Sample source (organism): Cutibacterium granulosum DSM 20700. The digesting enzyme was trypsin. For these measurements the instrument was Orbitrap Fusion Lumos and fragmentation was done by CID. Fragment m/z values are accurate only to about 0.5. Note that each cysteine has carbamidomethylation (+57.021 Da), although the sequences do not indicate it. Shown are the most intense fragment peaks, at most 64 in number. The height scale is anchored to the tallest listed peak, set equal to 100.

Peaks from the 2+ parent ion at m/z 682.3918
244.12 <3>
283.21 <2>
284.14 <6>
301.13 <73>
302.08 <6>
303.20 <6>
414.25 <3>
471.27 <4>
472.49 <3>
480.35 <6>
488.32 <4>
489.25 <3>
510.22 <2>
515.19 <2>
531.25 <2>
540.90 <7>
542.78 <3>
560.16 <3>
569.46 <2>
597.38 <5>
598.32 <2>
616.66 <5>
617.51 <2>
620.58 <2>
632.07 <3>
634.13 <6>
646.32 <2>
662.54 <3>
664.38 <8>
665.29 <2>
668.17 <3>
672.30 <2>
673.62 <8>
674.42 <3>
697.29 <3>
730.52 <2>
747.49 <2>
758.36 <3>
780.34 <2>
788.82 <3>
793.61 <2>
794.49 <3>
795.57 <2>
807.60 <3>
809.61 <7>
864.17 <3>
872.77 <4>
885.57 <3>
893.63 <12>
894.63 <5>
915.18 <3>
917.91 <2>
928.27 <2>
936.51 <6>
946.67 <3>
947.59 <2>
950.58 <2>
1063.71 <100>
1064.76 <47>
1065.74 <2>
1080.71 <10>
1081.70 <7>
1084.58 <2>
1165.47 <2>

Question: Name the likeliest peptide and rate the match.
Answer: GILPVHLYGLPAN
Chance of being right: 0.99

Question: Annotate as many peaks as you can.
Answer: b(10) at 1063.71; y(3) at 301.13; b(10) M+1 at 1064.76; b(8) at 893.63; y(10) at 1080.71; y(10) M+1 at 1081.70; b(5) at 480.35; b(8) M+1 at 894.63; y(5) at 471.27; y(4) at 414.25; b(9) at 950.58; y(7) at 747.49; y(3)-H2O at 283.21

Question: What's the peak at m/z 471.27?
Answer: The annotation at m/z 471.27 is y(5), which stands for the last 5 residues (GLPAN), charge 1+.

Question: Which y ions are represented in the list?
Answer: y3, y4, y5, y7 and y10.

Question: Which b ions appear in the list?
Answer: b5, b8, b9 and b10.